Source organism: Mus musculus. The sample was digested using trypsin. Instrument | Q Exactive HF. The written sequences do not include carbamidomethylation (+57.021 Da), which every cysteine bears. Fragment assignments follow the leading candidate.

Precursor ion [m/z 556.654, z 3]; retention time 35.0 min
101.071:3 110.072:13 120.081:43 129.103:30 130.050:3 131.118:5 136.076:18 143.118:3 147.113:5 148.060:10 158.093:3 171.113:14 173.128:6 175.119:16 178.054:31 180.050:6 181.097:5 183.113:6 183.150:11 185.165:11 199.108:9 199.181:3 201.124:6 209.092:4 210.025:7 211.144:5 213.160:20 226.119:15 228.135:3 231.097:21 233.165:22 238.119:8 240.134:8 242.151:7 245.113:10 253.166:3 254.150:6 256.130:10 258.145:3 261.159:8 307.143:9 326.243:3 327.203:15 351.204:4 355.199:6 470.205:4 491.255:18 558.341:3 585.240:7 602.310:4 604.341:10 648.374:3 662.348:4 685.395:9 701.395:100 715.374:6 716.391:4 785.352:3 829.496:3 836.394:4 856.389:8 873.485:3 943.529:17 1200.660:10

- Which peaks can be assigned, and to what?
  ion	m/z
y1 +R	175.119
y5	491.255
y6 +L	604.341
y7 +P	701.395
y7++	351.204
y8 +K	829.496
y9 +N	943.529
y12 +GTV	1200.660
b2 +PT	199.108
b3 +G	256.130
b4 +V	355.199
y1-NH3	158.093
y13-H2O++	648.374
b2-H2O	181.097
b3-H2O	238.119
a2	171.113
a3	228.135
a4	327.203
internal TGV-H2O	240.134
internal TGV	258.145

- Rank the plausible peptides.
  {"PTGVLGTVNKPLSATGR": 0.99}